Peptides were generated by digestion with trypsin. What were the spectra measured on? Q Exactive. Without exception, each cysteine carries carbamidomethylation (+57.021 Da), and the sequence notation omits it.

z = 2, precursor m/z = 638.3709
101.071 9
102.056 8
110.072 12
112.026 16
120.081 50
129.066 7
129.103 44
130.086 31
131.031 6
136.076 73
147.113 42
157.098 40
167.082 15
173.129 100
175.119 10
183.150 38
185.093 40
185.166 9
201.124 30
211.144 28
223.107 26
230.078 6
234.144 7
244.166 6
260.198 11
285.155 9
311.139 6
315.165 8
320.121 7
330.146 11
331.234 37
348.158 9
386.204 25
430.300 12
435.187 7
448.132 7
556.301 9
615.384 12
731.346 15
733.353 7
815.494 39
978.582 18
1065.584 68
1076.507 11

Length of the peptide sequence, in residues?
Peptide length = 12 residues.

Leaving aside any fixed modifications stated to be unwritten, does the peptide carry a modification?
The answer is no.

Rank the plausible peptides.
LPSYSINAVAIK
Conf.: 0.99

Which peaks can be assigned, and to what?
147.113 → y1+
260.198 → y2+
331.234 → y3+
430.300 → y4+
615.384 → y6+
815.494 → y8+
1065.584 → y10+
211.144 → b2+
129.103 → y1-H2O+
130.086 → y1-NH3+
183.150 → a2+
285.155 → int. NAV
315.165 → int. SIN
330.146 → int. PSY-H2O
348.158 → int. PSY
386.204 → int. SINA
435.187 → int. PSYS
136.076 → Imm-Y

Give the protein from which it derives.
Aldehyde oxidase and xanthine dehydrogenase (TPE_1114, S5ZTZ1, Treponema pedis), residues 304 to 315.

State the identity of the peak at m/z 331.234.
Peak at m/z 331.234, assigned y3+: the last 3 residues (AIK), charge 1+.

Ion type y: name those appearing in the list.
y1, y2, y3, y4, y6, y8 and y10.